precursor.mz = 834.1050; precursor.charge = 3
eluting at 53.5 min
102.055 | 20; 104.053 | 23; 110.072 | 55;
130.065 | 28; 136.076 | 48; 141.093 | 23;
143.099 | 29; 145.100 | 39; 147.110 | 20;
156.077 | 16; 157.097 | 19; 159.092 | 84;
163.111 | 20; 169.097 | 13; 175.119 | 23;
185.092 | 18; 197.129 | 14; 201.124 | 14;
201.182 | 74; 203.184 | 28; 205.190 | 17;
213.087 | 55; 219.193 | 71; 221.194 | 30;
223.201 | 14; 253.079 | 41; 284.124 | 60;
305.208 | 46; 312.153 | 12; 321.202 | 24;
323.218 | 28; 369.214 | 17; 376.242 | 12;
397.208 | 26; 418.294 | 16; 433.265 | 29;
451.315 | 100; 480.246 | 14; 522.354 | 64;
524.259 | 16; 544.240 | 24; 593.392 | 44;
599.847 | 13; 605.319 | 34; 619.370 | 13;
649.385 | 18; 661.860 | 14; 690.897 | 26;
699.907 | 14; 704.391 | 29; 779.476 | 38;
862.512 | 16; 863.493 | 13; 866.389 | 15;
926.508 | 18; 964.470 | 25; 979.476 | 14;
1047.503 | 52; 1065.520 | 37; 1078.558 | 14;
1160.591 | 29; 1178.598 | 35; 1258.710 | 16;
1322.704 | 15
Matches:
1. [iTRAQ8plex]-QGDVEMTIPDAIM[Oxidation]WAAK[iTRAQ8plex], probability 99%
Theoretical neutral mass: 2499.2963 Da
Intensity explained: 45%
Bond coverage: 11 of 16
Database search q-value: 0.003
Protein match: Receptor expression-enhancing protein (C7M84_005694, A0A423TGZ0)
Protein's organism: Penaeus vannamei
Observed mass: 2499.293 Da
What each peak is:
102.055 | 20 = Imm-E; 104.053 | 23 = Imm-M; 110.072 | 55 = ?;
130.065 | 28 = ?; 136.076 | 48 = ?; 141.093 | 23 = ?;
143.099 | 29 = ?; 145.100 | 39 = ?; 147.110 | 20 = ?;
156.077 | 16 = ?; 157.097 | 19 = ?; 159.092 | 84 = Imm-W;
163.111 | 20 = ?; 169.097 | 13 = ?; 175.119 | 23 = ?;
185.092 | 18 = ?; 197.129 | 14 = ?; 201.124 | 14 = ?;
201.182 | 74 = ?; 203.184 | 28 = ?; 205.190 | 17 = ?;
213.087 | 55 = ?; 219.193 | 71 = ?; 221.194 | 30 = ?;
223.201 | 14 = ?; 253.079 | 41 = ?; 284.124 | 60 = PDA internal;
305.208 | 46 = ?; 312.153 | 12 = ?; 321.202 | 24 = ?;
323.218 | 28 = ?; 369.214 | 17 = ?; 376.242 | 12 = ?;
397.208 | 26 = IPDA internal; 418.294 | 16 = ?; 433.265 | 29 = b(1);
451.315 | 100 = y(1); 480.246 | 14 = ?; 522.354 | 64 = y(2);
524.259 | 16 = ?; 544.240 | 24 = PDAIM[Oxidation] internal; 593.392 | 44 = y(3);
599.847 | 13 = ?; 605.319 | 34 = b(3); 619.370 | 13 = ?;
649.385 | 18 = ?; 661.860 | 14 = y(9)^2; 690.897 | 26 = ?;
699.907 | 14 = ?; 704.391 | 29 = b(4); 779.476 | 38 = y(4);
862.512 | 16 = y(5)-64; 863.493 | 13 = ?; 866.389 | 15 = ?;
926.508 | 18 = y(5); 964.470 | 25 = b(6); 979.476 | 14 = ?;
1047.503 | 52 = b(7)-18; 1065.520 | 37 = b(7); 1078.558 | 14 = ?;
1160.591 | 29 = b(8)-18; 1178.598 | 35 = b(8); 1258.710 | 16 = y(9)-64;
1322.704 | 15 = y(9)

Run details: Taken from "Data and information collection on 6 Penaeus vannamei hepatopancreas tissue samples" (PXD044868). Origin (species): Penaeus vannamei. Sample details: material: hepatopancreas; treatment: white spot syndrome virus infection; time: 12 h post infection. The protein sample was treated with trypsin for digestion. Data were collected on Q Exactive HF.